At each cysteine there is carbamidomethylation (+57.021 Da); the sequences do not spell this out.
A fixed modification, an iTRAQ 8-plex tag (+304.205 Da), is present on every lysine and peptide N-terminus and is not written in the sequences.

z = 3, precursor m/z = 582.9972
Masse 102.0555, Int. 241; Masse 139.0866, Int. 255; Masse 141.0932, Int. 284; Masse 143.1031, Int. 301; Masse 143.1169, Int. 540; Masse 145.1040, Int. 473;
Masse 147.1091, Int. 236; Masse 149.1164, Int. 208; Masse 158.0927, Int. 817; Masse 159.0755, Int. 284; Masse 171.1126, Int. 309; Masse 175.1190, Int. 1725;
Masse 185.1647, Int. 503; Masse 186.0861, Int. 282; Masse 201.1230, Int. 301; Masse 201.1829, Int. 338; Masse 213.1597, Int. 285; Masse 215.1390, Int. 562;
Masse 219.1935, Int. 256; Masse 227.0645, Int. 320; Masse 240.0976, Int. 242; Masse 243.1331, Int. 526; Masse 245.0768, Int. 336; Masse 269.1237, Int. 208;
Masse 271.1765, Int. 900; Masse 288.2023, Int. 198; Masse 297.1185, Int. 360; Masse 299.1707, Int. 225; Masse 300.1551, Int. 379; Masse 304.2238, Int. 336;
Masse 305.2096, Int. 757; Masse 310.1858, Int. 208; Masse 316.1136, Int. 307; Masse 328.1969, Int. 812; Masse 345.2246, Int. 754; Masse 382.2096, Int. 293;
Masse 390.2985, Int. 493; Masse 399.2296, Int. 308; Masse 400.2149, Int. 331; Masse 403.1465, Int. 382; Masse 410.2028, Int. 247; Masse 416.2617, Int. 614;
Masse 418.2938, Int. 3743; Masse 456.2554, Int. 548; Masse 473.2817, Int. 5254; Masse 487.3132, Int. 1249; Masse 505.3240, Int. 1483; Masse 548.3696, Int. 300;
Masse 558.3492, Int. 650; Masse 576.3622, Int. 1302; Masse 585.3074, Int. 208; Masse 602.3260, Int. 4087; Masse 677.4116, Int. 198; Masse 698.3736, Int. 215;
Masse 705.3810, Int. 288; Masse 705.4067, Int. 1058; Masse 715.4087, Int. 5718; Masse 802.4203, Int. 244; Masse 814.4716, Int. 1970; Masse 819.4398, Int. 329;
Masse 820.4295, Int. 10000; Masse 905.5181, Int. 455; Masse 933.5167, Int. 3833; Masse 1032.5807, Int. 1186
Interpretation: LSAEDLVLEGAGLR, very strong, 99%
PTMs: only the fixed ones
Mass error: -7.6 ppm
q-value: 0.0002
From protein: Laminin subunit gamma 1 (LAMC1, A0ABI7WDT1)
Taxon: Felis catus
Measured neutral mass: 1745.970 Da
Order taken from the database: none
Interpreted peaks: 102.0555 = E immonium, 143.1169 = internal-GL-CO, 158.0927 = y1-NH3, 159.0755 = internal-SA, 171.1126 = internal-GL, 175.1190 = y1, 185.1647 = internal-LV-CO, 186.0861 = internal-GAG, 213.1597 = internal-LV, 215.1390 = internal-LE-CO, 227.0645 = internal-ED-H2O, 243.1331 = internal-LE, 245.0768 = internal-ED, 271.1765 = y2-NH3, 288.2023 = y2, 299.1707 = internal-GAGL, 300.1551 = internal-LEG, 305.2096 = cleaved tag, 316.1136 = internal-AED, 328.1969 = y3-NH3, 345.2246 = y3, 390.2985 = a1, 399.2296 = y4-NH3, 403.1465 = internal-SAED, 416.2617 = y4, 418.2938 = b1, 456.2554 = y5-NH3, 473.2817 = y5, 487.3132 = b2-H2O, 505.3240 = b2, 548.3696 = a3, 558.3492 = b3-H2O, 576.3622 = b3, 585.3074 = y6-NH3, 602.3260 = y6, 677.4116 = a4, 698.3736 = y7-NH3, 705.4067 = b4, 715.4087 = y7, 802.4203 = b5-H2O, 814.4716 = y8, 820.4295 = b5, 905.5181 = a6, 933.5167 = b6, 1032.5807 = b7

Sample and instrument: The sample was sourced from Felis catus. The sample: time: 7 days post-infection. enzyme=trypsin. Measured on TripleTOF 5600.